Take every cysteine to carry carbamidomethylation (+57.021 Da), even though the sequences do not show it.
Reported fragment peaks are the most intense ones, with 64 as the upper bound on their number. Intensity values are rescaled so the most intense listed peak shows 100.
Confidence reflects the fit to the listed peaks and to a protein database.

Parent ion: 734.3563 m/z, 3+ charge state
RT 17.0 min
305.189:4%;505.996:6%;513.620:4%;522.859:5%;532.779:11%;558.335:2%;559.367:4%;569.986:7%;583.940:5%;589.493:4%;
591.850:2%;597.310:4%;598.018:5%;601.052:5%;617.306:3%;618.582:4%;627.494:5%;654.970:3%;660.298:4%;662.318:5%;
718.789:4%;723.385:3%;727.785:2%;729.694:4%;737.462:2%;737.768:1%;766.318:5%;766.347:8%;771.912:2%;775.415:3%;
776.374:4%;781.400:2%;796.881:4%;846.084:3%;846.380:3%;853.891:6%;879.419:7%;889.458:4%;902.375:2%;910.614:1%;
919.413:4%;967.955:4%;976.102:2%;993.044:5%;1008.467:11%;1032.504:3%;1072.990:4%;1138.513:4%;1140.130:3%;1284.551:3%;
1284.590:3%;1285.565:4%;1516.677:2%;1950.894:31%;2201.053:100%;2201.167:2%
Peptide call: HLLMDLGHFEELDSGAMSAK 0.99
Elemental formula: C95H149N25O31S2 | Calculated monoisotopic mass: 2200.0293 Da | Precursor mass error: +8.1 ppm | Matched intensity: 54% | Cleavages seen: 10 of 19 | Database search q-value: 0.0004 | Observed mass: 2200.047 Da | Order not shown by the fragments: D5-L6, G7-H8, D13-K20
Fragment matches:
  766.347 y8
  879.419 y9
  1008.467 y10
  1284.590 y12
  853.891 y16 2+
  919.413 y17 2+
  1950.894 y18
  1032.504 y19 2+
  723.385 b6
  532.779 b9 2+
  2201.053 precursor

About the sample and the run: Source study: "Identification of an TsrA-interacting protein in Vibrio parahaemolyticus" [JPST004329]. Proteins were cut into peptides with trypsin.